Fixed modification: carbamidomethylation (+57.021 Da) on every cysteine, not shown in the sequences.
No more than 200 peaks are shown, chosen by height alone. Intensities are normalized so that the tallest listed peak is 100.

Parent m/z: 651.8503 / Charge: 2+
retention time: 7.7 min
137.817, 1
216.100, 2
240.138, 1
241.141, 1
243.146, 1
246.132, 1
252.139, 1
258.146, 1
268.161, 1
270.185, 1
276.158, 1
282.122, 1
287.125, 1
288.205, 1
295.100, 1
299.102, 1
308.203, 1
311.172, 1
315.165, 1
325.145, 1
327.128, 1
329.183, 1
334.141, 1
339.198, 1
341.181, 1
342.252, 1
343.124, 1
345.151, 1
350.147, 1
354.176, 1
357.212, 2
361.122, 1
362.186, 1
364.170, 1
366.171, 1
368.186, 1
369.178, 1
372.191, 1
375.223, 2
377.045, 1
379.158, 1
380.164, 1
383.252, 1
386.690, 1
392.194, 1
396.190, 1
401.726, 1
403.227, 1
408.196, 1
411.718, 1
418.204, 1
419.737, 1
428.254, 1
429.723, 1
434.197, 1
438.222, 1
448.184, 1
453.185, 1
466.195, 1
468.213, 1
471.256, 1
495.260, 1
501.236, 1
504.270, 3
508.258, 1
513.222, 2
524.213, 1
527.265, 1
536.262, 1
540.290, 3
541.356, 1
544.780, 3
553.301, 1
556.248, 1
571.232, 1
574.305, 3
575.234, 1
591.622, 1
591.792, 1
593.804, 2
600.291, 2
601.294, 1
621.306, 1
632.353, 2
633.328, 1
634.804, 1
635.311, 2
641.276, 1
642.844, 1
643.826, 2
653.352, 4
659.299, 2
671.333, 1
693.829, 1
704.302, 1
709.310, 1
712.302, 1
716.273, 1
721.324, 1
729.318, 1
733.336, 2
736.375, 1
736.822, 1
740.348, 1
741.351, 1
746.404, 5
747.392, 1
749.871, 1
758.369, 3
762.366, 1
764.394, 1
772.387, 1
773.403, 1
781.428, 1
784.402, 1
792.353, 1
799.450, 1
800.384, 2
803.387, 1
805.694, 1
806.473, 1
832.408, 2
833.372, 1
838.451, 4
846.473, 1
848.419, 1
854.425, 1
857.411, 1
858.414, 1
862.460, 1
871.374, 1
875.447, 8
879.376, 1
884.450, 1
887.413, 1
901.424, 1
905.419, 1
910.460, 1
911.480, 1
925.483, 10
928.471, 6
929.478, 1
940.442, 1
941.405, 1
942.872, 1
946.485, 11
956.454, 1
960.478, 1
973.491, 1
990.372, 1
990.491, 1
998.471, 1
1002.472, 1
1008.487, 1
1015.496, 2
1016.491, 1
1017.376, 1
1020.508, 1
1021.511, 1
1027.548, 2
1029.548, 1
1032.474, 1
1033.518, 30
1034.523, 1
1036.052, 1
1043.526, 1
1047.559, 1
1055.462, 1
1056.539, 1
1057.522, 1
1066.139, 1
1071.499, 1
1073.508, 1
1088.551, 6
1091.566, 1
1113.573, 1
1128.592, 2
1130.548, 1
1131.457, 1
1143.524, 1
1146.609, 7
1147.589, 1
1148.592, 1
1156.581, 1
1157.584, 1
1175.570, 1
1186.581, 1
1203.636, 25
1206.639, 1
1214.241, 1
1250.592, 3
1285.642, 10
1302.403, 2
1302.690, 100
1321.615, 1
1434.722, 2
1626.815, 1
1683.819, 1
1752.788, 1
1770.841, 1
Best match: VGISAENKEVEK (prob. 99%)
Modified residues: none | Chemical formula: C55H95N15O21 | Theoretical neutral mass: 1301.6827 Da | Share of listed intensity explained: 61% | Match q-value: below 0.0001 | Protein match: PSME3-interacting protein (Psme3ip1, Q91WE2) | Position in protein: 122-133 | Order not fixed by the main ion series: none
Annotated peaks: y2-H2O+ at 258.146, b3+ at 270.185, y2+ at 276.158, internal-GISA at 329.183, b4-H2O+ at 339.198, internal-ENK-H2O at 354.176, b4+ at 357.212, internal-ENK at 372.191, y3+ at 375.223, b5+ at 428.254, y7++ at 438.222, internal-NKEV at 471.256, y4+ at 504.270, y9-H2O++ at 508.258, y11-NH3++ at 593.804, y5+ at 632.353, p-H2O++ at 642.844, b7+ at 671.333, y6+ at 746.404, b8-H2O+ at 781.428, y7+ at 875.447, b9-H2O+ at 910.460, b9+ at 928.471, b9+ isotope at 929.478, y8+ at 946.485, y9-H2O+ at 1015.496, y9-H2O+ isotope at 1016.491, b10+ at 1027.548, y9+ at 1033.518, y9+ isotope at 1034.523, y10-H2O+ at 1128.592, y10+ at 1146.609, b11+ at 1156.581, b11+ isotope at 1157.584, y11-NH3+ at 1186.581, y11+ at 1203.636, p+ at 1302.690

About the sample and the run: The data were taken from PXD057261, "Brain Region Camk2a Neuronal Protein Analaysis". The sample originates from Mus musculus. Camk2a+ excitatory neurons in mice were labelled in vivo with a cell-type-specific BONCAT tool (mutant PheRS expressed under Camk2a-Cre), brain regions were dissected, and labelled nascent proteins were enriched and analysed by LC-MS. These runs compare cortex from a BONCAT transgenic mouse with a wild-type background control to identify labelled neuronal proteins. Conditions of this sample: extract: BONCAT-labelled protein enrichment (DBCO beads). Proteins were subjected to digestion with trypsin. The spectra were recorded on timsTOF Pro.